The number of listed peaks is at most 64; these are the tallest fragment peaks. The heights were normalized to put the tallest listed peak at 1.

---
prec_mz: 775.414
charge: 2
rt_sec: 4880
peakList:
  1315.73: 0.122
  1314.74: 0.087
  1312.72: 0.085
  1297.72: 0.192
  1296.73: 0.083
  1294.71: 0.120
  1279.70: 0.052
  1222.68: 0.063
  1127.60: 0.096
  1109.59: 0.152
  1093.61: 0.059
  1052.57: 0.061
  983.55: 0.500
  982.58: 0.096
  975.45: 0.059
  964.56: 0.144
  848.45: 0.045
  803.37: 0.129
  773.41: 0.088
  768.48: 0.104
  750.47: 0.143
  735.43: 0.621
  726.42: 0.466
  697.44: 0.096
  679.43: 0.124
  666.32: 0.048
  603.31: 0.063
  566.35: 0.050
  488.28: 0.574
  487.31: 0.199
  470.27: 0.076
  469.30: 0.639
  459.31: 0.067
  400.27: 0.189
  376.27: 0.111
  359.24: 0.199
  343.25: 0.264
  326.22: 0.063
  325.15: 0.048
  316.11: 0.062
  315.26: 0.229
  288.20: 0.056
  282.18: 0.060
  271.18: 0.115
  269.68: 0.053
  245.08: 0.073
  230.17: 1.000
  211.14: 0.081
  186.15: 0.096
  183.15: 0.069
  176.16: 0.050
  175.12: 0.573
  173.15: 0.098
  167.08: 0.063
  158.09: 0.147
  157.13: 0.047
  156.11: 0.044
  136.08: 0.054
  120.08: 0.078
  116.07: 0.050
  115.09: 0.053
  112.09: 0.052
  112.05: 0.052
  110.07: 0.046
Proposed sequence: (tmt)-LGS(ph)PLAVDEALR - 99%
Chemical formula: C62[13C]4H114N16[15N]O23P; Theoretical neutral mass: 1548.8116 Da; Bonds covered: 10 of 11; From protein: [F-actin]-monooxygenase MICAL3 (MICAL3, Q7RTP6); Position in protein: 1308-1319; Neutral mass: 1548.813 Da; Order taken from the database: P4-L5
Peak assignments: {"175.12": "y1", "288.20": "y2", "359.24": "y3", "488.28": "y4", "603.31": "y5", "773.41": "y7", "983.55": "y9", "343.25": "b1", "400.27": "b2", "848.45": "b6", "158.09": "y1-NH3", "271.18": "y2-NH3", "470.27": "y4-H2O", "1052.57": "y10-H3PO4", "1109.59": "y11-H3PO4", "469.30": "b3-H3PO4", "566.35": "b4-H3PO4", "679.43": "b5-H3PO4", "750.47": "b6-H3PO4", "964.56": "b8-H3PO4", "1093.61": "b9-H3PO4", "315.26": "a1", "726.42": "p-H3PO4^2", "183.15": "int(PL-CO)", "211.14": "int(PL)", "245.08": "int(DE)", "282.18": "int(PLA)", "316.11": "int(DEA)", "112.09": "imm. R-NH3", "230.17": "intact tag"}

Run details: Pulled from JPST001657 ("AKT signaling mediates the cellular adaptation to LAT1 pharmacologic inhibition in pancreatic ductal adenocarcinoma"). Source organism: Homo sapiens. The study asks how pancreatic cancer cells adapt to pharmacologic inhibition of the amino acid transporter LAT1. MIA PaCa-2 cells were treated with the LAT1 inhibitor JPH203, and a second experiment combined it with the AKT inhibitor MK-2206. Each experiment is one TMT-multiplexed set: the phosphoproteomics set was enriched by IMAC and run as several fractions, and the combination set was run as two runs. Digestion protease: trypsin. The mass spectrometer was Q Exactive.